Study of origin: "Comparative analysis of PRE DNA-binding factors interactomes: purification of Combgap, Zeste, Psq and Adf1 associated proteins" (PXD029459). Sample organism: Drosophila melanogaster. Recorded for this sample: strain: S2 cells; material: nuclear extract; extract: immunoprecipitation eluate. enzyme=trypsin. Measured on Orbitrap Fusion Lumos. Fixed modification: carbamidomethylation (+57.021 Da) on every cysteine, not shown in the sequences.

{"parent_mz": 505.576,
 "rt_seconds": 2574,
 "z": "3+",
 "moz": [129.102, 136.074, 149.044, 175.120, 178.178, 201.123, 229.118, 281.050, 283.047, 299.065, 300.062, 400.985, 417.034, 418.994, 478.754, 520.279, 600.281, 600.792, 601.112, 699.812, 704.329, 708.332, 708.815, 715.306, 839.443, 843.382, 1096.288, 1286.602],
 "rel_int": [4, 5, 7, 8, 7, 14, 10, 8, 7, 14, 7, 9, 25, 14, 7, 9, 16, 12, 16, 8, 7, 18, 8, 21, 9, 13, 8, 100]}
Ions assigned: 175.120 [y1], 600.281 [y4], 715.306 [y5], 478.754 [y7++], 1286.602 [y11], 708.332 [y12++], 229.118 [b2], 699.812 [y12-NH3++], 201.123 [a2], 520.279 [LKDY internal], 136.074 [imm. Y]
First choice: VESGADLKDYFDR
Match probability: 99%
Mods: none
Chemical formula: C66H99N17O24
Bonds covered: 6 of 12
Organism: Drosophila melanogaster
Precursor neutral mass: 1513.706 Da
Residues whose order the peaks leave open: S3-D6, L7-K8, Y10-D12